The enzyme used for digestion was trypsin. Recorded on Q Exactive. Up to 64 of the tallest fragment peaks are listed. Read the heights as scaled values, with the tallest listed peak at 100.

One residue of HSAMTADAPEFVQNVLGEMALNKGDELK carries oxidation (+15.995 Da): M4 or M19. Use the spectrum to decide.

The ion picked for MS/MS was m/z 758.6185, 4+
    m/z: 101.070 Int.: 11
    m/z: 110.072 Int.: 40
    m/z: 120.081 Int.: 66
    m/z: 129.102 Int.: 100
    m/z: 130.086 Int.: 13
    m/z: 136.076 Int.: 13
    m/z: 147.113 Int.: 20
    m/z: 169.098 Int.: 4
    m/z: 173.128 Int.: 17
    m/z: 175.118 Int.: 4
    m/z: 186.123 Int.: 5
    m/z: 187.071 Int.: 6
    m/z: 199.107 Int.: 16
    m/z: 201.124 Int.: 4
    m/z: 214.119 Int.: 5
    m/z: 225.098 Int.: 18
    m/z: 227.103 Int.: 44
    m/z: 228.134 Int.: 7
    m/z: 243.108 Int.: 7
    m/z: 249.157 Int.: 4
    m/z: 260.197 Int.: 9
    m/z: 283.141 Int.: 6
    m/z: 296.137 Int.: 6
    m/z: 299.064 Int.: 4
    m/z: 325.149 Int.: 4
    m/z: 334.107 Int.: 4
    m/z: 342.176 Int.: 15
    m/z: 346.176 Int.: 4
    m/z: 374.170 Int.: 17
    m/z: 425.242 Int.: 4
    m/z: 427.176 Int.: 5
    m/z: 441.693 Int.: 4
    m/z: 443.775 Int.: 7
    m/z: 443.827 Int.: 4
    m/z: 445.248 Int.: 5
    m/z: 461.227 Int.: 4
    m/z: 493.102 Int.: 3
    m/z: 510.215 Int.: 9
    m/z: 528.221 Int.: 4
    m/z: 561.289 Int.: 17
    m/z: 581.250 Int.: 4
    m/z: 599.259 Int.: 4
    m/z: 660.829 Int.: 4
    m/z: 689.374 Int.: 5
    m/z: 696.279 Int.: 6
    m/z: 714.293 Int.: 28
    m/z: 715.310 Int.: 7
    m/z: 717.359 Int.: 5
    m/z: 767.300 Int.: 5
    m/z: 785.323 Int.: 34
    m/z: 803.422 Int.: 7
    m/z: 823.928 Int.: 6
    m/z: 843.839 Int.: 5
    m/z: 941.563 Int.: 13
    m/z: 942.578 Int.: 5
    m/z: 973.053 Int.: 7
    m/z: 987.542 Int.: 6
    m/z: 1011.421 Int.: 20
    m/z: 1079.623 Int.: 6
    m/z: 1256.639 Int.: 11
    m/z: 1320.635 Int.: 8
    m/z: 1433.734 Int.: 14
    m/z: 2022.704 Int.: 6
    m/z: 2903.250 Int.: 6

It is on M19, making the peptide HSAMTADAPEFVQNVLGEM(+15.99)ALNKGDELK. Checked against b7+ at 714.293, b8+ at 785.323 and b10+ at 1011.421: M19 fits, no fit for M4.

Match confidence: high, 99%
Peak annotations:
* 101.070 = Q immonium
* 110.072 = H immonium
* 120.081 = F immonium
* 129.102 = y1-H2O+
* 130.086 = y1-NH3+
* 147.113 = y1+
* 169.098 = internal AP
* 186.123 = internal KG
* 187.071 = internal AD
* 199.107 = internal PE-CO
* 214.119 = internal NV
* 225.098 = b2+
* 227.103 = internal PE
* 228.134 = internal VQ
* 243.108 = internal QN
* 260.197 = y2+
* 296.137 = b3+
* 334.107 = internal GEM(+15.99)
* 342.176 = internal VQN
* 374.170 = internal PEF
* 427.176 = b4+
* 441.693 = b9++
* 510.215 = b5-H2O+
* 528.221 = b5+
* 561.289 = y5+
* 581.250 = b6-H2O+
* 599.259 = b6+
* 660.829 = y12++
* 689.374 = y6+
* 696.279 = b7-H2O+
* 714.293 = b7+
* 717.359 = y13++
* 767.300 = b8-H2O+
* 785.323 = b8+
* 803.422 = y7+
* 823.928 = y15++
* 987.542 = y9+
* 1011.421 = b10+
* 1320.635 = y12+
* 1433.734 = y13+